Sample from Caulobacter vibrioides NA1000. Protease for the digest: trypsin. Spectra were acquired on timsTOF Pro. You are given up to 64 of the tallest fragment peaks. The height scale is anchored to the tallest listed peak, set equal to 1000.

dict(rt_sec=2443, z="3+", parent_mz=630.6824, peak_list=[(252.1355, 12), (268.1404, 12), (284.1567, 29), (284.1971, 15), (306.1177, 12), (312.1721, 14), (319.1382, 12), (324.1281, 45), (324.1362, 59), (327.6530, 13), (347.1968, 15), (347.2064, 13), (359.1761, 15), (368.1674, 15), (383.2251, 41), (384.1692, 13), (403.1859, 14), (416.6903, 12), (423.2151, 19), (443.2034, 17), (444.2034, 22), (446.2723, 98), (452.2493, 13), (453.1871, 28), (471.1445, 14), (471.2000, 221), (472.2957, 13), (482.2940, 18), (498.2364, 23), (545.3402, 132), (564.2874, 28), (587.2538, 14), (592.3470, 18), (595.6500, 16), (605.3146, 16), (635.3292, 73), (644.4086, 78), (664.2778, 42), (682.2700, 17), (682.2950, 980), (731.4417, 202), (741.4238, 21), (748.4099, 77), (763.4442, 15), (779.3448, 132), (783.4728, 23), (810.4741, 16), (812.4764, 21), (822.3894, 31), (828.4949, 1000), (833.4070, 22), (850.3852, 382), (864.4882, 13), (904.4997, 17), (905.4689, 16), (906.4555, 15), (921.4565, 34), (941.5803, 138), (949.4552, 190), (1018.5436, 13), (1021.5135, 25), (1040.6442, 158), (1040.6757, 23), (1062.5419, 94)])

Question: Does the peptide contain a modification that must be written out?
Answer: None.

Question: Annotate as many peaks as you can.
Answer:
int. AVL: 284.20
b3-18: 306.12
b3: 324.13
y3: 347.21
b8-18^2: 416.69
a4: 443.20
y4: 446.27
b4-18: 453.19
b4: 471.20
int. PSVVV: 482.29
y5: 545.34
int. PNPAVL: 592.35
y6: 644.41
b6-18: 664.28
b6: 682.30
y7: 731.44
b7: 779.34
a8: 822.39
y8: 828.49
b8: 850.39
a9: 921.46
y9: 941.58
b9: 949.46
y10: 1040.64
b10: 1062.54

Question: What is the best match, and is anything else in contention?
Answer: DHAFPNPAVLPSVVVTAR
Posterior probability: 99%

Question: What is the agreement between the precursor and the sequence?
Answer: The mass error is +5.0 ppm, as the calculated m/z is 630.6793.

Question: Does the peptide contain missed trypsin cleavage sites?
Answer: It has none.

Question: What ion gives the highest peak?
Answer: The ion at m/z 828.4949 is y8, corresponding to the last 8 residues (PSVVVTAR), charge 1+.